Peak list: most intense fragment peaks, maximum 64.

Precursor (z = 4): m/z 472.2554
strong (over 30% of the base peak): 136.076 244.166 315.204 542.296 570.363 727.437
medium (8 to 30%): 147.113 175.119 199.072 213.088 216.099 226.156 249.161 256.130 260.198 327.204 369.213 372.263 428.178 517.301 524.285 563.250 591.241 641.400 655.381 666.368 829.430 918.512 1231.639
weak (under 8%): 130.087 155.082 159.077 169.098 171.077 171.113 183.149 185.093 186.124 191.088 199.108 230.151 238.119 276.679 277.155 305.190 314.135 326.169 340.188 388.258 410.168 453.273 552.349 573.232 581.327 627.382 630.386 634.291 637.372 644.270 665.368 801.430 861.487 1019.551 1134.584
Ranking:
- TGKPGTLPDTGGYAPTKPK [99%]
Mods: none
Monoisotopic mass: 1884.9945 Da
Precursor error: -1.1 ppm
Matched intensity: 62%
Bonds covered: 12 of 18
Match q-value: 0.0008
Protein match: phospholipase C (plcN1, A0ABY3YUT3)
Measured neutral mass: 1884.992 Da
Labelled peaks: {"147.113": "y1+", "244.166": "y2+", "372.263": "y3+", "570.363": "y5+", "641.400": "y6+", "861.487": "y8+", "918.512": "y9+", "1019.551": "y10+", "1134.584": "y11+", "1231.639": "y12+", "159.077": "b2+", "542.296": "b6+", "655.381": "b7+", "130.087": "y1-NH3+", "226.156": "y2-H2O+", "552.349": "y5-H2O+", "276.679": "y5-H2O++", "524.285": "b6-H2O+", "637.372": "b7-H2O+", "627.382": "a7+", "155.082": "int. PG", "169.098": "int. AP", "171.113": "int. PT-CO", "185.093": "int. PD-CO", "186.124": "int. GK", "199.108": "int. PT", "213.088": "int. PD", "216.099": "int. TGG", "230.151": "int. TK", "238.119": "int. PGT-H2O", "256.130": "int. PGT", "314.135": "int. PDT", "327.204": "int. PTK", "369.213": "int. PGTL", "428.178": "int. PDTGG", "591.241": "int. PDTGGY", "136.076": "imm(Y)"}

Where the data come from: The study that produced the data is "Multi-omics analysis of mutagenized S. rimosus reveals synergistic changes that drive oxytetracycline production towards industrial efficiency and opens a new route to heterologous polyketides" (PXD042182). The sample under study is from Streptomyces rimosus subsp. rimosus. Experimental condition: material: cells. Proteolytic enzyme: trypsin. Instrument of acquisition: Q Exactive HF. These are deconvoluted peaks, so an ion of higher charge, the precursor included, can appear at its 1+ m/z.